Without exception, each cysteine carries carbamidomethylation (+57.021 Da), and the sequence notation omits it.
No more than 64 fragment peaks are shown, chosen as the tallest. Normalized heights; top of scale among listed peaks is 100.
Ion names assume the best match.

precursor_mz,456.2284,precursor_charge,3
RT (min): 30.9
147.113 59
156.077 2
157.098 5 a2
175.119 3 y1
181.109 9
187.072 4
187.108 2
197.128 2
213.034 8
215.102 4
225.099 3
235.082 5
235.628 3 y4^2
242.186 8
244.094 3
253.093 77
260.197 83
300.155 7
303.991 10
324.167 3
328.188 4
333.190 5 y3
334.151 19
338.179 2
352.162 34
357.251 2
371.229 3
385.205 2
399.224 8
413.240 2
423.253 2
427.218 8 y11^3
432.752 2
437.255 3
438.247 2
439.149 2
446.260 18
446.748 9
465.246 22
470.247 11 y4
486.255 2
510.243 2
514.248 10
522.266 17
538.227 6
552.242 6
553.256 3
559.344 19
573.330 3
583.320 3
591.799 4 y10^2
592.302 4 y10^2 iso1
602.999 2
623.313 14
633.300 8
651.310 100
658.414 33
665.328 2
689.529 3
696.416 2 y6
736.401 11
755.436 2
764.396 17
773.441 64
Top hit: SPDQDQLLHTGR
Certainty: 0.90
Mods: none
Elemental formula: C56H91N19O21
Theoretical neutral mass: 1365.6637 Da
Precursor error: -0.2 ppm
Cleavages seen: 6 of 11
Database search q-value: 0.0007
Taxon: Danio rerio
Residues whose order the peaks leave open: D3-Q6, T10-G11
Probable second peptide in the scan: HDVIGEIK [z=2] - y1 (147.113); b2 (253.093); y2 (260.197); b3 (352.162); y4 (446.260); b4 (465.246); b5 (522.266); y5 (559.344); b6 (651.310); y6 (658.414); b7 (764.396); y7 (773.441)

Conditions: Species sampled: Danio rerio. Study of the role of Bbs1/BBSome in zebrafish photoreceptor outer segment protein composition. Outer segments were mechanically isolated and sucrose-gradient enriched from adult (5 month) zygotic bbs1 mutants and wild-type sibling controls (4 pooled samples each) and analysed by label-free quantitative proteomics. Sample details: material: photoreceptor outer segments (retina); genotype: wild type sibling; time: adult, 5 months; extract: sucrose gradient enriched outer segments. Protein cleavage by trypsin. MS instrument: Q Exactive HF | fragmentation: HCD.